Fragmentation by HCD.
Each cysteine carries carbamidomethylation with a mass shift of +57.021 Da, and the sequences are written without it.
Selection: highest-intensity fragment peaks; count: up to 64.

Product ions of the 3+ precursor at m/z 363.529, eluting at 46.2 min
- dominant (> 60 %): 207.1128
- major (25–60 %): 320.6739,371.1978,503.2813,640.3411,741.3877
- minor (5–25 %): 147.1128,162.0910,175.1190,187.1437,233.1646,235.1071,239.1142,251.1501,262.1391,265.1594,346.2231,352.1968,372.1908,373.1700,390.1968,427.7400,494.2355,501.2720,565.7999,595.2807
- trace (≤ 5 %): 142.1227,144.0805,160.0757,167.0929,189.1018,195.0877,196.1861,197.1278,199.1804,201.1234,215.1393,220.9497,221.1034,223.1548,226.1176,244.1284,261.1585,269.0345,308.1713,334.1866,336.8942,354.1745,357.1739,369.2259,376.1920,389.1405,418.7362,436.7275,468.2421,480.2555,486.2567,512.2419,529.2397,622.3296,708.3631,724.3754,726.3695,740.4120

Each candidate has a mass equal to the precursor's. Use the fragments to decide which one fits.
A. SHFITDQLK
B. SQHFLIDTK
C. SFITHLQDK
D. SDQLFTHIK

(C)

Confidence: very strong, 99%
Fragment matches:
  147.1128 y1
  187.1437 internal-IT-28
  197.1278 internal-IT-18
  207.1128 a2
  215.1393 internal-IT
  221.1034 internal-TH-18
  223.1548 internal-HL-28
  233.1646 internal-FI-28
  235.1071 b2
  239.1142 internal-TH
  244.1284 y2-18
  251.1501 internal-HL
  261.1585 internal-FI
  262.1391 y2
  320.6739 y5(2+)
  334.1866 internal-ITH-18
  352.1968 internal-ITH
  357.1739 internal-LQD
  371.1978 y6(2+)
  372.1908 y3-18
  373.1700 y3-17
  390.1968 y3
  418.7362 y7-18(2+)
  427.7400 y7(2+)
  480.2555 internal-THLQ
  486.2567 y4-17
  494.2355 internal-HLQD
  501.2720 y8(2+)
  503.2813 y4
  622.3296 y5-18
  640.3411 y5
  741.3877 y6